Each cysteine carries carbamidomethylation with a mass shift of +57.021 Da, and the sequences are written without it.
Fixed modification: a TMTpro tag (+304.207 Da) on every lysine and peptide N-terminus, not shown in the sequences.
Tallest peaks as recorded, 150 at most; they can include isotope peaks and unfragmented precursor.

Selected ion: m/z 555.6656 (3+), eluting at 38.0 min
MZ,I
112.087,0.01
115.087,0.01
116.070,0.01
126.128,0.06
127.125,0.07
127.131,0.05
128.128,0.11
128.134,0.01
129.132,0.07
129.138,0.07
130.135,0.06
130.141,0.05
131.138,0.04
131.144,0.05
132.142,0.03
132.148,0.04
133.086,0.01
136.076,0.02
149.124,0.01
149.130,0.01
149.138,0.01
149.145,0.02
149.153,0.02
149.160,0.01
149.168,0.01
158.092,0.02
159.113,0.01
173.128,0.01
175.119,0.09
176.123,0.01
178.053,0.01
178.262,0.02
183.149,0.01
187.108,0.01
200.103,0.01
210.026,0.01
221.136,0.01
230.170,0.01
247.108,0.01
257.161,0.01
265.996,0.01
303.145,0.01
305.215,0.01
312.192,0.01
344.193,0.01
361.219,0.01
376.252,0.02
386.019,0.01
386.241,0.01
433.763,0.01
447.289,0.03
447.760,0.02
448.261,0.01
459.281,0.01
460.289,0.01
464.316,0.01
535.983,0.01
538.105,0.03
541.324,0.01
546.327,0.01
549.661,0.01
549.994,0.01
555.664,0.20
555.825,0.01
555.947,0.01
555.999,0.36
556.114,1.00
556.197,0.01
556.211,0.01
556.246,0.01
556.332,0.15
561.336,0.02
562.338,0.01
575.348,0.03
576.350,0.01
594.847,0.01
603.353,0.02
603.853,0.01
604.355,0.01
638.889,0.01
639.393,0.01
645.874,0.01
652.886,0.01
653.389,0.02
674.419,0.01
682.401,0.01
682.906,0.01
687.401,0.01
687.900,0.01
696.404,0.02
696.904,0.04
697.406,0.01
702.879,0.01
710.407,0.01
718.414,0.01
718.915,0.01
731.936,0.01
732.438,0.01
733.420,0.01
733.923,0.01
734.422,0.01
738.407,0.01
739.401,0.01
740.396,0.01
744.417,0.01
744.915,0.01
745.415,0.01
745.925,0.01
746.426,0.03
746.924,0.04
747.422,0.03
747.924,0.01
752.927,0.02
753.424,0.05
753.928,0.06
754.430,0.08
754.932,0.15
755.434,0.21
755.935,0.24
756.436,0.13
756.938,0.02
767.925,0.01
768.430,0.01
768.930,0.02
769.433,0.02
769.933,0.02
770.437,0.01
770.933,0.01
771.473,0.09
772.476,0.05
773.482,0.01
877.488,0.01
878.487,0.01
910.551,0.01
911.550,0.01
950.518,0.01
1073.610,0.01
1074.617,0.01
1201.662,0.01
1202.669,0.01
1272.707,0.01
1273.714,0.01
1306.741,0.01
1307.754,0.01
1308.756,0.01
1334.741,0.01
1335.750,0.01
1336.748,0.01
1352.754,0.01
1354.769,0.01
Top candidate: AAQYRPLTVSVR, 99%
PTMs: only the fixed ones; Calculated monoisotopic mass: 1663.9694 Da; Precursor mass error: +3.3 ppm; Cleavages seen: 11 of 11; Source protein: Protein 4.2 (Epb42, P49222); Protein positions: 598-609; Taxon: Mus musculus; Neutral mass: 1663.975 Da; Order not fixed by the main ion series: none
Identified fragments:
556.00  precursor(3+) isotope
555.66  precursor(3+)
128.13  reporter ion
175.12  y1
771.47  y7
129.14  reporter ion
127.13  reporter ion
129.13  reporter ion
126.13  reporter ion
130.14  reporter ion
127.13  reporter ion
772.48  y7 isotope
130.14  reporter ion
131.14  reporter ion
131.14  reporter ion
132.15  reporter ion
132.14  reporter ion
575.35  b3
447.29  b2
696.40  b10(2+)
136.08  imm(Y)
447.76  b5(2+)
603.35  b8(2+)
561.34  y5
158.09  y1-17
376.25  b1
1073.61  y9-17
687.90  b10-18(2+) isotope
603.85  b8(2+) isotope
448.26  b5(2+) isotope
1074.62  y9-17 isotope
652.89  b9(2+)
576.35  b3 isotope
738.41  b4
910.55  y8-17
773.48  y7 2nd isotope
687.40  b10-18(2+)
344.19  y3-17
877.49  b5-17
257.16  y2-17
305.22  intact tag
1201.66  y10-17
1272.71  y11-17
911.55  y8-17 isotope
112.09  imm(R-17)
549.99  precursor-17(3+)
1202.67  y10-17 isotope
176.12  y1 isotope
312.19  PLT internal
386.24  y7(2+)
604.36  b8(2+) 2nd isotope
361.22  y3
128.13  reporter ion
674.42  y6
549.66  precursor-18(3+)
562.34  y5 isotope
878.49  b5-17 isotope

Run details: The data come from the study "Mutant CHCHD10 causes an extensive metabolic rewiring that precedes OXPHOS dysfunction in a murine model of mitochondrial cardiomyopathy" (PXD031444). The sample was taken from Mus musculus. Conditions of this sample: material: heart. Proteins were cut into peptides with trypsin. Spectra were acquired by HCD fragmentation; the instrument was Orbitrap Fusion Lumos.